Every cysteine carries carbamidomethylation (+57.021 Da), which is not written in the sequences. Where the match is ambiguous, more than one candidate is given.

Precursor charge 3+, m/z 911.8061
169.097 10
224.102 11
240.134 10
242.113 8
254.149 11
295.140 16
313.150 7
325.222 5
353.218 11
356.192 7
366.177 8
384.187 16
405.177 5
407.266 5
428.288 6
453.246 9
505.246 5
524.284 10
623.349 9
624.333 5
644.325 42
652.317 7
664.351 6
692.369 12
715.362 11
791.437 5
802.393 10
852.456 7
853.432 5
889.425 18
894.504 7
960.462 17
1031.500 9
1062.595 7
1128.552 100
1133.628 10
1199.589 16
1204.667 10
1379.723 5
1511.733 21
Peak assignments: int(PA) 169.097, int(PGS-H2O) 224.102, int(AAP) 240.134, int(PGS) 242.113, b_3-H2O 254.149, int(APGS) 313.150, b_4-H2O 353.218, int(PGSAA) 384.187, int(PAGGAV) 453.246, y_6 644.325, y_7 715.362, y_8 802.393, y_9 889.425, b_11 894.504, y_10 960.462, y_11 1031.500, b_13-H2O 1062.595, y_12 1128.552, b_14-H2O 1133.628, y_13 1199.589, b_15-H2O 1204.667, y_17 1511.733
ID: LASVPAGGAVAVSAAPGSAAPAASSAPAAEEK
Certainty: 90%
Mods: none
Mass error: -0.6 ppm
Share of listed intensity explained: 74%
Bond coverage: 10 of 31
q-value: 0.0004
Protein match: Large ribosomal subunit protein P2 (Rplp2, A0A9J7JIC7)
Residues: 62-93
Taxon: Cricetulus griseus
Stretches of unproven order: L1-A11, V12-A15, P16-A19, P27-K32

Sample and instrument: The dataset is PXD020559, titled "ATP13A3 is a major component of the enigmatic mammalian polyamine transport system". Species of origin: Cricetulus griseus. Recorded for this sample: strain: CHO cells; material: cells; extract: membrane fraction. The proteins were cleaved with trypsin. Instrument of acquisition: Q Exactive HF. Fragment m/z values are singly charged equivalents where a charge could be assigned, and as recorded otherwise.